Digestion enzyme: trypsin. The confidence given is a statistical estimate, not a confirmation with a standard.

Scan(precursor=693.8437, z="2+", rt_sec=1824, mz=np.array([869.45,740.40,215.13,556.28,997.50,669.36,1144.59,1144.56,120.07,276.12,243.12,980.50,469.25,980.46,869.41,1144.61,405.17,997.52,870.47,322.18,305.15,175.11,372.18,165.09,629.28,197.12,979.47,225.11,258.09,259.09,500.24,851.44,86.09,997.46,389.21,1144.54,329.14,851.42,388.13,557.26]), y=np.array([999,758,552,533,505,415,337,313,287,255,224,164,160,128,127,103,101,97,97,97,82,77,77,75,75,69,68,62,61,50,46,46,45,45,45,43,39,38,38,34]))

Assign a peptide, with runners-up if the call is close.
{"EIFQEALSFFR": "99%"}

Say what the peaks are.
Imm-L/I: 86.09
y2: 322.18
y3: 469.25
b4-H2O: 500.24
y4: 556.28
b5-H2O: 629.28
y5: 669.36
y6: 740.40
y7-H2O: 851.44
y7: 869.45
y8-NH3: 980.50
y8: 997.52
y9: 1144.59

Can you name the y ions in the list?
y2, y3, y4, y5, y6, y7, y8 and y9.

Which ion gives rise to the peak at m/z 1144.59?
m/z 1144.59 is identified as y9, representing the last 9 residues (FQEALSFFR), charge 1+.

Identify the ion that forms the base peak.
m/z 869.45 corresponds to y7, i.e. the last 7 residues (EALSFFR), charge 1+.

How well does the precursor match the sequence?
Error in ppm: -18.1 (calculated m/z 693.8563).